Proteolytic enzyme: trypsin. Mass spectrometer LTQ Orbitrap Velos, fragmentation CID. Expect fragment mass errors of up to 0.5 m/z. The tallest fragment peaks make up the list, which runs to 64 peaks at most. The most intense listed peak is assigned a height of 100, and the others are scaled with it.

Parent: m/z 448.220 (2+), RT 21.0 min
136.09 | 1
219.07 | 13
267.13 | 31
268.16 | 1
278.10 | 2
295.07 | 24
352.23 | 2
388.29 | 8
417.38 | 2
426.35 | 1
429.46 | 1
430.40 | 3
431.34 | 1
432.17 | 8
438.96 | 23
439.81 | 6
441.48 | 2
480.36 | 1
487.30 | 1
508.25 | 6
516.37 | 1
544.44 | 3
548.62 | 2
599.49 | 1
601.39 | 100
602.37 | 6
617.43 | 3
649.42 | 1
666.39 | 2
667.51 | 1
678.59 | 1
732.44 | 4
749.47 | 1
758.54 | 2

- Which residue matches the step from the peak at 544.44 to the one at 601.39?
  A residue mass of 57.02, that of glycine (G), matches the observed gap of 56.95.

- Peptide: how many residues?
  The peptide has 9 residues.

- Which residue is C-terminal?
  The residue is lysine (K).

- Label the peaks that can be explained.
  y4 at 388.29, y6 +GV at 544.44, y7 +G at 601.39, y8 +M at 732.44, b2 +YM at 295.07, b5 +GGV at 508.25, b2-NH3 at 278.10, a2 at 267.13, prec-H2O²⁺ at 438.96, y7 isotope at 602.37

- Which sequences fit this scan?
  YMGGVPGSK [0.99]

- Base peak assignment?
  Ion: y7. m/z: 601.39. Corresponds to the last 7 residues (GGVPGSK), charge 1+.

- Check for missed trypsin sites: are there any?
  None present.

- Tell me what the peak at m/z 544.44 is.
  The ion y6 gives the peak at m/z 544.44; it corresponds to the last 6 residues (GVPGSK), charge 1+.